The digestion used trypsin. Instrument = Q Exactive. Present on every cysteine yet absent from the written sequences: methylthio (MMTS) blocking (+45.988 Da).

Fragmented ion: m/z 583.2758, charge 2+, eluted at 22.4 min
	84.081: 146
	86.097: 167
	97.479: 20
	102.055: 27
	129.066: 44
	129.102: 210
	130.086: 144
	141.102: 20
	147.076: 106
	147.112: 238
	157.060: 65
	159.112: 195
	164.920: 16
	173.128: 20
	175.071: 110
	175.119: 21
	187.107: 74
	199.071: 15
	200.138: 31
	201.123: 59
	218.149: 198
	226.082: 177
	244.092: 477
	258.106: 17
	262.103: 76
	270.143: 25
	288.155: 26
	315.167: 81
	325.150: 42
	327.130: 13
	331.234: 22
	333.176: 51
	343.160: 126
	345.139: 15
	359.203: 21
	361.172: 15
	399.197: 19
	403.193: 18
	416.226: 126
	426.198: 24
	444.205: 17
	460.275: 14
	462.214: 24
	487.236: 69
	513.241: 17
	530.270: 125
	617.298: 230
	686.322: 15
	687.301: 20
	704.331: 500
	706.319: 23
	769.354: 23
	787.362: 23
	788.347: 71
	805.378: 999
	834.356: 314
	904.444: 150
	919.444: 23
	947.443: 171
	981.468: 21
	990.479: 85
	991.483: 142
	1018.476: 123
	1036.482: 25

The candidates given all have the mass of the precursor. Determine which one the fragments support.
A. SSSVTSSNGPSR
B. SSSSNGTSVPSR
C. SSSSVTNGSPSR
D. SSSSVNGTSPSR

Result: A, SSSVTSSNGPSR. Series b and y, matched ions: 14 for A, 6 for B, 7 for C and 6 for D.

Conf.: 0.99
Fragment annotation: 147.076 [a2+], 157.060 [b2-H2O+], 159.112 [internal SV-CO], 173.128 [internal VT-CO], 175.071 [b2+], 175.119 [y1+], 187.107 [internal SV], 201.123 [internal VT], 244.092 [b3-H2O+], 262.103 [b3+], 270.143 [internal SVT-H2O], 288.155 [internal SVT], 333.176 [a4+], 343.160 [b4-H2O+], 359.203 [y3+], 361.172 [b4+], 399.197 [y4-NH3+], 403.193 [y8++], 416.226 [y4+], 444.205 [b5-H2O+], 462.214 [b5+], 487.236 [y10-H2O++], 513.241 [y5-NH3+], 530.270 [y5+], 617.298 [y6+], 686.322 [y7-H2O+], 687.301 [y7-NH3+], 704.331 [y7+], 787.362 [y8-H2O+], 788.347 [y8-NH3+], 805.378 [y8+], 904.444 [y9+], 991.483 [y10+]